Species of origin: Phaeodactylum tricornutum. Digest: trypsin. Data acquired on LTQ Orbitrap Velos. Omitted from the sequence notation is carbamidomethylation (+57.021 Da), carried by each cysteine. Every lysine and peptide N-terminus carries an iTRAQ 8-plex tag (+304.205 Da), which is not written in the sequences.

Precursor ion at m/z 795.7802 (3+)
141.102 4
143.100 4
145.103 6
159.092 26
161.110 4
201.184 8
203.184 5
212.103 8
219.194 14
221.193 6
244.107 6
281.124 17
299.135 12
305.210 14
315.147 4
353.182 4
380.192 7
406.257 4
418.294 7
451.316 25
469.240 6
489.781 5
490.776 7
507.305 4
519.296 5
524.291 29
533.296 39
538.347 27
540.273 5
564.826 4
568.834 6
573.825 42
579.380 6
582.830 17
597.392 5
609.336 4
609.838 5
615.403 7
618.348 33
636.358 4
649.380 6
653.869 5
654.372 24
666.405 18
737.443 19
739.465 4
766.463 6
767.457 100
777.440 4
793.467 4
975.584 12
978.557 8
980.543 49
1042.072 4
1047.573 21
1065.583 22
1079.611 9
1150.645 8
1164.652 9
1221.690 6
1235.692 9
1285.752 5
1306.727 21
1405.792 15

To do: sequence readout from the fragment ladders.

The neutral mass of the precursor (m/z 795.7802, 3+) is 2384.319 Da.

Reading from the C-terminal end, the y series starts at water plus a proton (19.018):
y1 451.316: +432.298 = K(+304.21)
y2 538.347: +87.031 = S
y3 666.405: +128.058 = Q
y4 737.443: +71.038 = A
y6 980.543: +243.100 = a gap that could be D + Q, or E + N, or G + W
y7 1079.611: +99.068 = V
y8 1150.645: +71.034 = A
y9 1221.690: +71.045 = A
Subtracting the last y ion from MH+: 1163.64 = residues not identified by this step

b fragments, read from the N-terminus, starting with one proton (1.007):
b1 406.257: +405.250 = T with the terminal +304.21
b2 507.305: +101.048 = T
b3 654.372: +147.067 = F
b4 767.457: +113.085 = L/I
b6 978.557: +211.100 = a gap that could be N + P
b7 1065.583: +87.026 = S
b8 1164.652: +99.069 = V
b9 1235.692: +71.040 = A
b10 1306.727: +71.035 = A
b11 1405.792: +99.065 = V

The steps fix TTFL[gap 211.100]SVAAV[gap 243.100]AQSK, where a mass stands for residues that they leave open. L = Leu or Ile.

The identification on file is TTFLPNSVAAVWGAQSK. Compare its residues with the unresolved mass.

PN weighs 211.096, for the gap of 211.100.
WG weighs 243.101, for the gap of 243.100.
Peptide mass: 2384.331 Da (calculated).

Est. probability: 0.99
Interpreted peaks: {"y_1": 451.316, "y_2": 538.347, "y_3": 666.405, "y_4": 737.443, "y_6": 980.543, "y_6++": 490.776, "y_7": 1079.611, "y_8": 1150.645, "y_9": 1221.690, "b_1": 406.257, "b_2": 507.305, "b_3": 654.372, "b_4": 767.457, "b_6": 978.557, "b_7": 1065.583, "b_8": 1164.652, "b_9": 1235.692, "b_10": 1306.727, "b_11": 1405.792, "y_3-NH3": 649.380, "y_5-NH3": 777.440, "b_3-H2O": 636.358, "b_7-H2O": 1047.573, "a_4": 739.465, "internal-PN": 212.103, "internal-WG": 244.107, "internal-PNS-H2O": 281.124, "internal-PNS": 299.135, "internal-PNSVA": 469.240, "internal-PNSVAA": 540.273, "W immonium": 159.092, "cleaved tag": 305.210}